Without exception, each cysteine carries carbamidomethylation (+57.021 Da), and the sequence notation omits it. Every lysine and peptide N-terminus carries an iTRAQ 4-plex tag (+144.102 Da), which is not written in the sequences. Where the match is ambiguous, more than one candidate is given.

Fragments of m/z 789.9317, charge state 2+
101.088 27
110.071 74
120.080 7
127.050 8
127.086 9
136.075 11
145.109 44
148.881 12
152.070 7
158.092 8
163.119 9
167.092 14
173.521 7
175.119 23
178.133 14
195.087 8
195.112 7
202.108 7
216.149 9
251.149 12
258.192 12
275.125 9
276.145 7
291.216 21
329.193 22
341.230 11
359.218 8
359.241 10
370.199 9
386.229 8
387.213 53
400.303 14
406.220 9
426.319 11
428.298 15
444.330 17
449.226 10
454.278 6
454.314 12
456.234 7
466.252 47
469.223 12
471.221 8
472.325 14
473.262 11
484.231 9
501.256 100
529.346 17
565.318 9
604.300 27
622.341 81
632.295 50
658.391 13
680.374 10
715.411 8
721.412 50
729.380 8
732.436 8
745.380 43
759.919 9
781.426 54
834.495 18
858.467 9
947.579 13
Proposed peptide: AGNNMLLVGVHGPR [99%]
Chemical formula: C65[13C]3H115N22[15N]O18S
Precursor error: -5.9 ppm
Cleavages seen: 11 of 13
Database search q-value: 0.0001
Species: Homo sapiens
Order taken from the database: G2-N3, G12-P13
Assignments:
y1 +R: 175.12
y3 +GP: 329.19
y4 +H: 466.25
y5 +V: 565.32
y6 +G: 622.34
y7 +V: 721.41
y8 +L: 834.50
y9 +L: 947.58
b1 +A: 216.15
b3 +GN: 387.21
b4 +N: 501.26
b5 +M: 632.30
b6 +L: 745.38
b7 +L: 858.47
y1-NH3: 158.09
y4-NH3: 449.23
b4-NH3: 484.23
a3: 359.22
a4: 473.26
a5: 604.30
prec-NH3^2: 781.43
int HG-CO: 167.09
int HG: 195.09
imm. H: 110.07
cleaved tag: 145.11

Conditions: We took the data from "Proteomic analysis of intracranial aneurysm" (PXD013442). organism=Homo sapiens. Sample details: material: brain vessel tissue; groups in itraq mix: control and three intracranial aneurysm subgroups (pooled). Protease: trypsin. These are HCD spectra acquired on LTQ Orbitrap.